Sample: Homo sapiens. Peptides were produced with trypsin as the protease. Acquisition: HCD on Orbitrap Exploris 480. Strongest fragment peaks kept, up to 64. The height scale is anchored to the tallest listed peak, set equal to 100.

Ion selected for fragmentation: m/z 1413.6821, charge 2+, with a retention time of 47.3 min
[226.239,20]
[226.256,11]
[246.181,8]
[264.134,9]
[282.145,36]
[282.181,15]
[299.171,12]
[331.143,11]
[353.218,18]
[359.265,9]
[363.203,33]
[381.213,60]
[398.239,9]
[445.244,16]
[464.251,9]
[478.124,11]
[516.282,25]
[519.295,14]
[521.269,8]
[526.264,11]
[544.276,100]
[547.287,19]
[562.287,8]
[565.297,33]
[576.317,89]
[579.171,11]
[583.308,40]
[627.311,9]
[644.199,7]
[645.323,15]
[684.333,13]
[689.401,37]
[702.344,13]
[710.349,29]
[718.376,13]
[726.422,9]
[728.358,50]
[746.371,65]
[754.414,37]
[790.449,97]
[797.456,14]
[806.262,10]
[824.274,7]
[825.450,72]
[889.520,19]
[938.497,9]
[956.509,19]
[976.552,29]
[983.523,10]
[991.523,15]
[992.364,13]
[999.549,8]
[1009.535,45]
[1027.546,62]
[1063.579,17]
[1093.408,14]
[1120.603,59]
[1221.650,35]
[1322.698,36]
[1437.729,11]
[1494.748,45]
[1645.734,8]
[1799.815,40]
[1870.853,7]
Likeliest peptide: TTPPSVYPLAPGC[+47.9847]GDTTGSSVTLGC[+57.0215]LVK
Match probability: 0.90
Modifications: trioxidation on C13 and carbamidomethylation on C25
Theoretical neutral mass: 2825.3463 Da
Precursor error: +1.2 ppm
Matched intensity: 71%
Bonds covered: 19 of 27
Precursor neutral mass: 2825.350 Da
Fragment annotation:
[226.239,20] ?
[226.256,11] ?
[246.181,8] y2
[264.134,9] ?
[282.145,36] b3-H2O
[282.181,15] PLA internal
[299.171,12] ?
[331.143,11] LGC[+57.0215] internal
[353.218,18] ?
[359.265,9] y3
[363.203,33] ?
[381.213,60] PPSV internal
[398.239,9] ?
[445.244,16] YPLA internal
[464.251,9] ?
[478.124,11] PGC[+47.9847]GD internal
[516.282,25] ?
[519.295,14] y4
[521.269,8] ?
[526.264,11] ?
[544.276,100] PPSVY internal
[547.287,19] ?
[562.287,8] ?
[565.297,33] b6-H2O
[576.317,89] y5
[579.171,11] PGC[+47.9847]GDT internal
[583.308,40] b6
[627.311,9] ?
[644.199,7] ?
[645.323,15] ?
[684.333,13] ?
[689.401,37] y6
[702.344,13] ?
[710.349,29] ?
[718.376,13] a7
[726.422,9] ?
[728.358,50] b7-H2O
[746.371,65] b7
[754.414,37] ?
[790.449,97] y7
[797.456,14] ?
[806.262,10] ?
[824.274,7] ?
[825.450,72] ?
[889.520,19] y8
[938.497,9] b9-H2O
[956.509,19] b9
[976.552,29] y9
[983.523,10] ?
[991.523,15] ?
[992.364,13] ?
[999.549,8] a10
[1009.535,45] b10-H2O
[1027.546,62] b10
[1063.579,17] y10
[1093.408,14] ?
[1120.603,59] y11
[1221.650,35] y12
[1322.698,36] y13
[1437.729,11] y14
[1494.748,45] y15
[1645.734,8] y16
[1799.815,40] y18
[1870.853,7] y19